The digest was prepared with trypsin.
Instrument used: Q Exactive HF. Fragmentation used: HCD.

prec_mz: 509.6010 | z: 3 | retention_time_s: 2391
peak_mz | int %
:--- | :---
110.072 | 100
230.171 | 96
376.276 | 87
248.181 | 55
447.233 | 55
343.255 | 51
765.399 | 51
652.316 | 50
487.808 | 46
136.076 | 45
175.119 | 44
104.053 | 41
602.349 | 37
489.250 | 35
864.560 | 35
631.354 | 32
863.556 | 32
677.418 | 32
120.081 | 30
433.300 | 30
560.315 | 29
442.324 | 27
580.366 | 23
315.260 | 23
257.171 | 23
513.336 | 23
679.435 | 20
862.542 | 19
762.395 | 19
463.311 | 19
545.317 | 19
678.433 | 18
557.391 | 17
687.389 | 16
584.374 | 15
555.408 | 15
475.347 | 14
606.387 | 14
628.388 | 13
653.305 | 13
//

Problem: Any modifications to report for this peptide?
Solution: Yes, the peptide is modified: a TMT 6/10/11-plex tag on the N-terminus.

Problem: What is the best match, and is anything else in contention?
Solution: (tmt)-GSDYLMALGSQR - confident

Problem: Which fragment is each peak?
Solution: immonium M at 104.05; immonium Y at 136.08; y1 at 175.12; cleaved tag at 230.17; y4 at 447.23; b3 at 489.25; y5 at 560.32; y6 at 631.35; b4 at 652.32; y7 at 762.40; b5 at 765.40

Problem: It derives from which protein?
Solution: Pyridoxal kinase (Pdxk, O35331), residues 195 to 206 (other genes whose proteins hold it: 2).